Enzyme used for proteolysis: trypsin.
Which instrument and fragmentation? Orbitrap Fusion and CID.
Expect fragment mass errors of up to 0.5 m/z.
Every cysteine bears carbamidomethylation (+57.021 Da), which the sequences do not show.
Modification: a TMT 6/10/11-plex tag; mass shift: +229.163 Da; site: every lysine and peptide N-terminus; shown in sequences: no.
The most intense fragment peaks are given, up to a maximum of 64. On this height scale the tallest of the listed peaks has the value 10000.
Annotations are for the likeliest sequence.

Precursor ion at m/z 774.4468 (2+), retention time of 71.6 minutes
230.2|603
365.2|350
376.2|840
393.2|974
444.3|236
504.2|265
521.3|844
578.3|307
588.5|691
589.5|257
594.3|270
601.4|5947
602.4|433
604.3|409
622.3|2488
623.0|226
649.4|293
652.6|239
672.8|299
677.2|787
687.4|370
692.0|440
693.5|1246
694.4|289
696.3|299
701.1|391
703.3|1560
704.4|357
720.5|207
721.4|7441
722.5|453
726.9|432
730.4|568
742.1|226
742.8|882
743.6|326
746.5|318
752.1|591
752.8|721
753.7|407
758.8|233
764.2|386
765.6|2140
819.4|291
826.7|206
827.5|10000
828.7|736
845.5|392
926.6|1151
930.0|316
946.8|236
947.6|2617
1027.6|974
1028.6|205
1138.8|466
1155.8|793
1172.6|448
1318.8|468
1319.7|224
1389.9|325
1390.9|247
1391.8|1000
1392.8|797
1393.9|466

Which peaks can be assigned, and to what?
[(365.2, "a1"), (376.2, "y1"), (393.2, "b1"), (521.3, "b2"), (594.3, "a3"), (601.4, "y3"), (602.4, "y3 isotope"), (604.3, "b3-H2O"), (622.3, "b3"), (693.5, "a4"), (703.3, "b4-H2O"), (721.4, "b4"), (722.5, "b4 isotope"), (730.4, "y4"), (765.6, "parent-H2O^2"), (827.5, "y5"), (926.6, "y6"), (947.6, "b6"), (1027.6, "y7"), (1028.6, "y7 isotope"), (1155.8, "y8"), (1172.6, "b8")]

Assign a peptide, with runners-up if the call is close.
  YQTVPEPQK	0.99

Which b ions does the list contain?
b1, b2, b3, b4, b6 and b8.

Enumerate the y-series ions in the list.
y1, y3, y4, y5, y6, y7 and y8.